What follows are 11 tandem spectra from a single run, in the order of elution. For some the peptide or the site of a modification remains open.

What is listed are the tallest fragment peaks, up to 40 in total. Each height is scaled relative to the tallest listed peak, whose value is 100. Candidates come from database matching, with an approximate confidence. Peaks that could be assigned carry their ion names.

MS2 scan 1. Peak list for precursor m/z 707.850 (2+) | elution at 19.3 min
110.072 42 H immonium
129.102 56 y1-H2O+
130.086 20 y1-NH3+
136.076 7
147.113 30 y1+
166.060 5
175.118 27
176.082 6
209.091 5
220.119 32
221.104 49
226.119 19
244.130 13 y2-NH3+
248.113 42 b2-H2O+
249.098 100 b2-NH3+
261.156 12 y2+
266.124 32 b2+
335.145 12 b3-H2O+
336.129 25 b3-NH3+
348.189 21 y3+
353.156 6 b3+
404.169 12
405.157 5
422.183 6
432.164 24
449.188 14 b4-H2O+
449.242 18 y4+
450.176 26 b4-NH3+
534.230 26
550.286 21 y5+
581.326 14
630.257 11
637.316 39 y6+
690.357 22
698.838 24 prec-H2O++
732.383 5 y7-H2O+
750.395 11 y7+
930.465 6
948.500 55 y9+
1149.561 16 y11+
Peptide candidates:
- QHSNPTISTTSNK [0.99]

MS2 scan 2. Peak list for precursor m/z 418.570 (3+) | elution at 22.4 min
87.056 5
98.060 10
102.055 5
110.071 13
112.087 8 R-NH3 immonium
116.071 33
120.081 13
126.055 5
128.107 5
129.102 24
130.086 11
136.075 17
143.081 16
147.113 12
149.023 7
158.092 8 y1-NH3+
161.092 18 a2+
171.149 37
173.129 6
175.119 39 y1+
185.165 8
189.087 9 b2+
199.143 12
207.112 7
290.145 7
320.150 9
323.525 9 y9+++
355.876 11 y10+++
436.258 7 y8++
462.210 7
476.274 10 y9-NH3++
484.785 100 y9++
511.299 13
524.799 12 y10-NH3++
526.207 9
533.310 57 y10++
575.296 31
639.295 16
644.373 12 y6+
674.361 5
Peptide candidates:
- STPPARPTALSR [0.90]

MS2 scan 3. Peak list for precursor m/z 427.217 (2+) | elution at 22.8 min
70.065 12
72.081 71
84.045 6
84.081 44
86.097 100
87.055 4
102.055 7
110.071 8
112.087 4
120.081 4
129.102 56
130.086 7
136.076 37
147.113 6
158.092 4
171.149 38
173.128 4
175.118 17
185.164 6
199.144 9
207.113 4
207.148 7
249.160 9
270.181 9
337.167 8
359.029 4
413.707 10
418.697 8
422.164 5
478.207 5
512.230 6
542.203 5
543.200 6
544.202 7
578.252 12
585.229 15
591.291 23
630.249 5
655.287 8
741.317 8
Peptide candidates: unknown

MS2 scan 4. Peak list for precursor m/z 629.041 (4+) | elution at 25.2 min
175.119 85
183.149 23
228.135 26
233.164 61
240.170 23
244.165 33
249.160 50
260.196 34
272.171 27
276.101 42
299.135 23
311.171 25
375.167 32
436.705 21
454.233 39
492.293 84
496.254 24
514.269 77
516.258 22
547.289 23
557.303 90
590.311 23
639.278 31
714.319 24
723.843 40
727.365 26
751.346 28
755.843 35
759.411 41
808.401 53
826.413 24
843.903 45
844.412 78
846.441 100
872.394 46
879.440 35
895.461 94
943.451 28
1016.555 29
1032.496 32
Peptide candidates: none found

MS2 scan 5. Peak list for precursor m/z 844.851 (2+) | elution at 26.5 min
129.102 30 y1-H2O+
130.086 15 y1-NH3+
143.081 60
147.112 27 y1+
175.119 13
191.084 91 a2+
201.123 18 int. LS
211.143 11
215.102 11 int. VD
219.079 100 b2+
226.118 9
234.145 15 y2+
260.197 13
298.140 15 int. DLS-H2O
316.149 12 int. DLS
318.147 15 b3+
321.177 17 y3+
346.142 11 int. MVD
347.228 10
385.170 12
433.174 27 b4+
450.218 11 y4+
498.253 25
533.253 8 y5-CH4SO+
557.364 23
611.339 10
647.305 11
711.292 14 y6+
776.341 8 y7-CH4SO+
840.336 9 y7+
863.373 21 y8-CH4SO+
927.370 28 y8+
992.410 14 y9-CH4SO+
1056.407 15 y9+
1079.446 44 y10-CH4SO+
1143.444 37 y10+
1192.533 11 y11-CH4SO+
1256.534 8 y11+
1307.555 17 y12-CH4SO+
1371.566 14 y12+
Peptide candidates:
- SMVDLSESENM[Oxidation]ESSK [0.99]

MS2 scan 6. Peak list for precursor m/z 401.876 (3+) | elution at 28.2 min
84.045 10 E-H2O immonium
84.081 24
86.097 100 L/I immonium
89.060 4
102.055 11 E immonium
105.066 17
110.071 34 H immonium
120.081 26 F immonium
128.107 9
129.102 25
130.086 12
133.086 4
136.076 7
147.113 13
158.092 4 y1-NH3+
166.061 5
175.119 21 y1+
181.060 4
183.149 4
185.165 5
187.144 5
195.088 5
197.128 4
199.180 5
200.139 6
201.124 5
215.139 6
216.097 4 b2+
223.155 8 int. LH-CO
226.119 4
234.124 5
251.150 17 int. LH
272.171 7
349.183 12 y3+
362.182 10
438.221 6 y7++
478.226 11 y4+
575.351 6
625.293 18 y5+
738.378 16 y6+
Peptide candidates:
- SQLHLFESSR [0.99]

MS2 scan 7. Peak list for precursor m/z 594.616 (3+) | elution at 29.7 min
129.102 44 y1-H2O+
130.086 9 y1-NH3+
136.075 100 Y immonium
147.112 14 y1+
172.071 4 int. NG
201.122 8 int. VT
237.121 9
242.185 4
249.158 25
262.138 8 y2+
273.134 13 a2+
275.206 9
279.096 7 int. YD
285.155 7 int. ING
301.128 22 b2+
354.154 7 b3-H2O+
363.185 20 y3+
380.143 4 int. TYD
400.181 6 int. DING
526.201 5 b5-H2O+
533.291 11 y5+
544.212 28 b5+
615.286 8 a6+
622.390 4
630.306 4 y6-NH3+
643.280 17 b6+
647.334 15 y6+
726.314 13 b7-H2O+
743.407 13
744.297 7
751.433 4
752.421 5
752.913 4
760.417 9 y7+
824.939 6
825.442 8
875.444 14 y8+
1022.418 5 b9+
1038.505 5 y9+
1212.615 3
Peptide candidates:
- HYAGDVTYDINGITDK [0.99]

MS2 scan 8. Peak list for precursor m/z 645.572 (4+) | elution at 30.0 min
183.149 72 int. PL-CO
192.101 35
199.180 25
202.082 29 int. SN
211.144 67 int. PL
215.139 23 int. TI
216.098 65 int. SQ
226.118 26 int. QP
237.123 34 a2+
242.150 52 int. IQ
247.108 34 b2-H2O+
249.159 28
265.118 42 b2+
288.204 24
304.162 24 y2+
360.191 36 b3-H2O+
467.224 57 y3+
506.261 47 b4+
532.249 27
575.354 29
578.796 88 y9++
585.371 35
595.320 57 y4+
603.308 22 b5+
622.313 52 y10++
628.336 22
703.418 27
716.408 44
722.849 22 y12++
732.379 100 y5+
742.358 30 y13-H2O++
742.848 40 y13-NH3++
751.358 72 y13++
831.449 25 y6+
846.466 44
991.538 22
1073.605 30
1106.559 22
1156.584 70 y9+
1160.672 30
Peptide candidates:
- YTIQPLFSQGSNSPNNVHKYER [0.99]

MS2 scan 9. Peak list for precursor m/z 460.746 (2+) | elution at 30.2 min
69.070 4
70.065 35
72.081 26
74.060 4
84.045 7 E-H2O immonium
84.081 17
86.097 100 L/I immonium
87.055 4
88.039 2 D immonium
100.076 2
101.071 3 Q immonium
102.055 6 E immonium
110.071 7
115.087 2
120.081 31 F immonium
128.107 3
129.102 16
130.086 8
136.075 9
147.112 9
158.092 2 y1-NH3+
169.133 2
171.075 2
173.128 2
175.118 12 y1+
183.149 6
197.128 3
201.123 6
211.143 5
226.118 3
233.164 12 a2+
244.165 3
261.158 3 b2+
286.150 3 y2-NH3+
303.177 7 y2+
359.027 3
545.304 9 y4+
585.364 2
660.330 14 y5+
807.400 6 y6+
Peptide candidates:
- IFDLEQR [0.99]

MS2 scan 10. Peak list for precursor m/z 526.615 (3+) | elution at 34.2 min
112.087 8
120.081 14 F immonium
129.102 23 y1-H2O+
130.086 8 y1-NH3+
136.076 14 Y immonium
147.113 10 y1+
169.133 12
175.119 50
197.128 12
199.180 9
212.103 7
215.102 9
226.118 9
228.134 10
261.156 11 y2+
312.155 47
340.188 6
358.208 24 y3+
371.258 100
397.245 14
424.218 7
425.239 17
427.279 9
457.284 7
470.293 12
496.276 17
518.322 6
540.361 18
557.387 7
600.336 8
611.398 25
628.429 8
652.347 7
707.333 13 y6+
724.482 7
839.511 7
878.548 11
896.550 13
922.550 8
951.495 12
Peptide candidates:
- VFQNLGVIGYEPNK [0.90]

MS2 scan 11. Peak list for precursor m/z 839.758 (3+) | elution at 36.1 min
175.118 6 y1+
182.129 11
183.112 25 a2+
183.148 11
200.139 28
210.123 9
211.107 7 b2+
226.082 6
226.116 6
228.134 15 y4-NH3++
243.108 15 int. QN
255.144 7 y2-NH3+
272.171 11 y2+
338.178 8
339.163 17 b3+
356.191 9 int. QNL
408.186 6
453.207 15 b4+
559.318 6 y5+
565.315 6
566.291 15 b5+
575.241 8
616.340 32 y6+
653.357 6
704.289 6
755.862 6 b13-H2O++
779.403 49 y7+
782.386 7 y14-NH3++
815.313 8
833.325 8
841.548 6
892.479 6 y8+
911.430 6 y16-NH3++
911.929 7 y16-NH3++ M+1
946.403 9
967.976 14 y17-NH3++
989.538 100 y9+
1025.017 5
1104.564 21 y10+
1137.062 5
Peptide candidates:
- [Gln->pyro-Glu]-QVQNLLEEANKYDPIYGSSLPR [0.99]

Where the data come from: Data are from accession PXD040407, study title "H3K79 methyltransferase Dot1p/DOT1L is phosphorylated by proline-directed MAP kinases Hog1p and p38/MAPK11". The sample was taken from Saccharomyces cerevisiae. Recorded for this sample: material: purified Dot1p protein (gel band). Digest: trypsin. The mass spectrometer used for acquisition was Q Exactive HF.